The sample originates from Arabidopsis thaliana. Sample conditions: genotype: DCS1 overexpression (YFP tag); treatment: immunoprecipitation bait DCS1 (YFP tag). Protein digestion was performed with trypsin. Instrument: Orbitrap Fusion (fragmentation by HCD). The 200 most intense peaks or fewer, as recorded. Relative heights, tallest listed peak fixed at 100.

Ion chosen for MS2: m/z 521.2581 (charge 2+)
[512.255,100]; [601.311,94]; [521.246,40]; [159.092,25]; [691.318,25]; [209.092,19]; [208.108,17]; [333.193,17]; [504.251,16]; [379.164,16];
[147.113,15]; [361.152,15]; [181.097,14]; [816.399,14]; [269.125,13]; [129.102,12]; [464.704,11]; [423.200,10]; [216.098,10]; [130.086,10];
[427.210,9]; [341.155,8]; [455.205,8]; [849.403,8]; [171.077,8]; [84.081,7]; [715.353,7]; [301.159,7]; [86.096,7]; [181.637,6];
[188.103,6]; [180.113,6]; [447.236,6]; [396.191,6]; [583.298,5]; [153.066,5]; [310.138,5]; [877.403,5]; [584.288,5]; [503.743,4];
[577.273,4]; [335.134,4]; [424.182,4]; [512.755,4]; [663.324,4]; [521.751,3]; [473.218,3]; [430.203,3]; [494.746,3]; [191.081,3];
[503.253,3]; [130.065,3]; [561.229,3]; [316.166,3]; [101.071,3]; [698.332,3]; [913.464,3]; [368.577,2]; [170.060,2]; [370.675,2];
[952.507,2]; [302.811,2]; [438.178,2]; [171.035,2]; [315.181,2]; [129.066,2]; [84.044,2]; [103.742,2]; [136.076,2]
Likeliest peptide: QPTNPGNWK
Estimated confidence: 0.99
PTMs: none
Formula: C46H68N14O14
Matched intensity: 66%
Source protein: Expressed protein (At2g20820, Q9SKT5)
Protein's organism: Arabidopsis thaliana
Neutral mass: 1040.502 Da
Order not fixed by the main ion series: Q1-P2, P5-G6
Assigned peaks: prec-H2O²⁺ 512.255; y5 601.311; imm(W) 159.092; b7-H2O 691.318; b2-NH3 209.092; b2-H2O 208.108; y2 333.193; y1 147.113; y7 816.399; int NPG 269.125; y1-H2O 129.102; b4-H2O 423.200; int TN 216.098; y1-NH3 130.086; int PGNW 455.205; imm(K-NH3) 84.081; y6 715.353; y5²⁺ 301.159; int TN-CO 188.103; y3 447.236; b3-NH3 310.138; b8-H2O 877.403; y5-NH3 584.288; b6-H2O 577.273; b4-NH3 424.182; prec-H2O²⁺ iso1 512.755; y2-NH3 316.166; a1 101.071; y6-NH3 698.332; y2-H2O 315.181; imm(Q-NH3) 84.044